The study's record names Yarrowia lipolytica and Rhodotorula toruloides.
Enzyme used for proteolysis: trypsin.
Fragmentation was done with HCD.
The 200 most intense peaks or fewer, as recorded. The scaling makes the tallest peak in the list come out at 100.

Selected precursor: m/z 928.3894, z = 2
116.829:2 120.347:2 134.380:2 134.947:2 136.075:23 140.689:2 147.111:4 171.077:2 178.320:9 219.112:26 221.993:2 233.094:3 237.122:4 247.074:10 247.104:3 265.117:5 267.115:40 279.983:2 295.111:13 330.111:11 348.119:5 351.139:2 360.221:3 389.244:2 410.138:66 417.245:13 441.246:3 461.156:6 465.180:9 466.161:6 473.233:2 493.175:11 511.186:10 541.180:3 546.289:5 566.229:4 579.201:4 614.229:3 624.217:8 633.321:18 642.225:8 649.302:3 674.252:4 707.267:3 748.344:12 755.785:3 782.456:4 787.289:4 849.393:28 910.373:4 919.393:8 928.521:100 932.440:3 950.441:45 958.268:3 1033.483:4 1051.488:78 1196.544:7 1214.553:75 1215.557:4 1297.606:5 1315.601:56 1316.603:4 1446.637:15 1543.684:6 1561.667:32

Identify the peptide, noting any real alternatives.
YMDMTYTTTDSEGNVK
ID confidence: 99%
Close rivals: n/a

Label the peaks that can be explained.
y1	147.111
y3	360.221
y4	417.245
y5	546.289
y6	633.321
y7	748.344
y8	849.393
y9	950.441
y10	1051.488
y11	1214.553
y12	1315.601
y13	1446.637
y14	1561.667
b2	295.111
b3	410.138
b4	541.180
b5	642.225
y10-H2O	1033.483
y11-H2O	1196.544
y12-H2O^2	649.302
b5-H2O	624.217
a2	267.115
a5	614.229
internal-MT	233.094
internal-TY-CO	237.122
internal-MD	247.074
internal-TY	265.117
internal-DMT-H2O	330.111
internal-DMT	348.119
internal-DMTY	511.186
imm Y	136.075
y11 iso1	1215.557
y12 iso1	1316.603

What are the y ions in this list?
y1, y3, y4, y5, y6, y7, y8, y9, y10, y11, y12, y13 and y14.

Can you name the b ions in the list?
b2, b3, b4 and b5.

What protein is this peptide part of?
Fatty acid synthase subunit alpha (FGENESH: predicted gene_1.360, A0A0K3C4G6, Rhodotorula toruloides), residues 565 to 580.

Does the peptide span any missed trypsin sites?
None were missed.